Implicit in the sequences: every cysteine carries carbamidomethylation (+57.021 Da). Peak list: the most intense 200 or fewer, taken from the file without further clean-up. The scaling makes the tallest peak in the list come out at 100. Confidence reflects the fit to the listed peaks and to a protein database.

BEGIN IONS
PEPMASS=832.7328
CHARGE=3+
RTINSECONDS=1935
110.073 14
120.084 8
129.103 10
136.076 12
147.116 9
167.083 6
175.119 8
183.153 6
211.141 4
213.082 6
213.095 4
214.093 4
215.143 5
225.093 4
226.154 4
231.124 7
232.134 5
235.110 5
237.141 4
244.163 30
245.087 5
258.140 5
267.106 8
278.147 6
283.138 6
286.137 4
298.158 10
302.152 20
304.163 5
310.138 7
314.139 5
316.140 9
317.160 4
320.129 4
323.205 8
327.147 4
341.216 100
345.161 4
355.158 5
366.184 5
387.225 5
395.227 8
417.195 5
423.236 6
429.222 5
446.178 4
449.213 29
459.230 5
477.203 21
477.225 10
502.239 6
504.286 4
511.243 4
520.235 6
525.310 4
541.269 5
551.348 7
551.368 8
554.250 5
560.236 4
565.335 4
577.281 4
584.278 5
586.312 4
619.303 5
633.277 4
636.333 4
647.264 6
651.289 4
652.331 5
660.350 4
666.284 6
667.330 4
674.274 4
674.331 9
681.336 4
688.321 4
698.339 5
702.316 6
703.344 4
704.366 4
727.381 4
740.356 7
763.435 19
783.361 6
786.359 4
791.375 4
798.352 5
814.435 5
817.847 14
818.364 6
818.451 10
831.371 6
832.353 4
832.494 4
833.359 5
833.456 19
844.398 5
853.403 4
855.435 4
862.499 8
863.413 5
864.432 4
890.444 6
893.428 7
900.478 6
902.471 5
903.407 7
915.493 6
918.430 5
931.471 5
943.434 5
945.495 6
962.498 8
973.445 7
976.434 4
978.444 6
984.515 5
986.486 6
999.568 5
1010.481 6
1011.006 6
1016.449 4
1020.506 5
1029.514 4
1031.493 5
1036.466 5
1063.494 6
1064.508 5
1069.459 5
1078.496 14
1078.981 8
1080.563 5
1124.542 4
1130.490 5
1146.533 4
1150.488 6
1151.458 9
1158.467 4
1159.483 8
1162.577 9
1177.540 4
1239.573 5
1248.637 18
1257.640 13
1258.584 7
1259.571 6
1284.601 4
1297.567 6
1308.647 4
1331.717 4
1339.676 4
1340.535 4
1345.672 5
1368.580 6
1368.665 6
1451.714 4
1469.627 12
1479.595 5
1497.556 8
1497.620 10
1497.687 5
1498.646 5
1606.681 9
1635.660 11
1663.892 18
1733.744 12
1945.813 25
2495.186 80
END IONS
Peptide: [Gln->pyro-Glu]-QLDHPGAEFGDFAEHVPDPIPPK
Confidence: very strong, 99%
Runners-up: none close
Modified residues: cyclisation to pyroglutamate on the N-terminus
Calculated mass: 2495.1757 Da
Share of listed intensity explained: 32%
From protein: Titin (TASK_LOCUS21, A0A0R3VSA4)
Position in protein: 270-292
Observed mass: 2495.177 Da
Order not fixed by the main ion series: Q1-H4, P5-G6, E8-F9, G10-D11, P17-D18, P19-I20, P22-K23
What each peak is:
110.073,H immonium
129.103,y1-H2O
226.154,y2-H2O
244.163,y2
310.138,int PDP
316.140,b6^2
323.205,y3-H2O
341.216,y3
355.158,int PGAE
423.236,y8-NH3^2
449.213,a4
477.203,b4
551.348,y5
702.316,b7
763.435,y7
817.847,b15^2
862.499,y8
978.444,b9
999.568,y9
1010.481,y19^2
1069.459,b20-H2O^2
1078.496,b20^2
1150.488,b11
1297.567,b12
1368.580,b13
1469.627,a14
1479.595,b14-H2O
1497.620,b14
1733.744,b16
1945.813,b18

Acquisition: Organism: Taenia hydatigena. Cleavage enzyme: trypsin. MS/MS acquired on TripleTOF 5600.